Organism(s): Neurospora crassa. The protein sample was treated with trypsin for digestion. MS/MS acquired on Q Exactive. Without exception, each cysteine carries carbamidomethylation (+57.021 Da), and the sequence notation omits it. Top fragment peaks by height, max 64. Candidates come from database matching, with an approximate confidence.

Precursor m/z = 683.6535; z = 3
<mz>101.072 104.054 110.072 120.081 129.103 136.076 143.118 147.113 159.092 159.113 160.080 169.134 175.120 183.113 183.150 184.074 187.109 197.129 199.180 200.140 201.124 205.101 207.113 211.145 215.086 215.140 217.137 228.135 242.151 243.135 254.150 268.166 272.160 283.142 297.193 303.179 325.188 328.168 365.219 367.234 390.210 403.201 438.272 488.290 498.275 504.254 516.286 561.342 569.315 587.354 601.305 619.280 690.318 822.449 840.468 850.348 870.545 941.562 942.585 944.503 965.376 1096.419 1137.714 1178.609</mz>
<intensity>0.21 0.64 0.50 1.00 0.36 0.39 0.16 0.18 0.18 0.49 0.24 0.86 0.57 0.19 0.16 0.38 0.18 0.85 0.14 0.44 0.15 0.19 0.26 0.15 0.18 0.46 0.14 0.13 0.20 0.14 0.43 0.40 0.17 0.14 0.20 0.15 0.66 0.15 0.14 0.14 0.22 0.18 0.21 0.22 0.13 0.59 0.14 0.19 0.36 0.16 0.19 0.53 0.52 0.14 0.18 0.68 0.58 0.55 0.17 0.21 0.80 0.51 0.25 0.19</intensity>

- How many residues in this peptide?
  The peptide has 20 residues.

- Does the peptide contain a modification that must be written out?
  Yes, the peptide bears deamidation on N12.

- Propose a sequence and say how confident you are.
  MTLGLPVGAIMN(+0.98)CADNSGAR (0.99)

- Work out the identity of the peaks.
  175.120,y1
303.179,y3
390.210,y4
504.254,y5
619.280,y6
690.318,y7
850.348,y8
965.376,y9
1096.419,y10
403.201,b4
516.286,b5
840.468,b9
215.086,b2-H2O
328.168,b3-H2O
498.275,b5-H2O
822.449,b9-H2O
205.101,a2
488.290,a5
228.135,internal VGA
242.151,internal GAI
254.150,internal PVG
268.166,internal GLP
272.160,internal TLG
325.188,internal PVGA
367.234,internal GLPV
438.272,internal PVGAI
569.315,internal PVGAIM
104.054,immonium M

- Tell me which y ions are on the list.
  y1, y3, y4, y5, y6, y7, y8, y9 and y10.

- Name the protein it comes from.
  60S ribosomal protein L23 (NCU02905, Q7SHJ9), residues 15 to 34.

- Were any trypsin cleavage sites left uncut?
  Count: 0.

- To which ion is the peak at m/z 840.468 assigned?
  m/z 840.468, ion b9, the first 9 residues (MTLGLPVGA), charge 1+.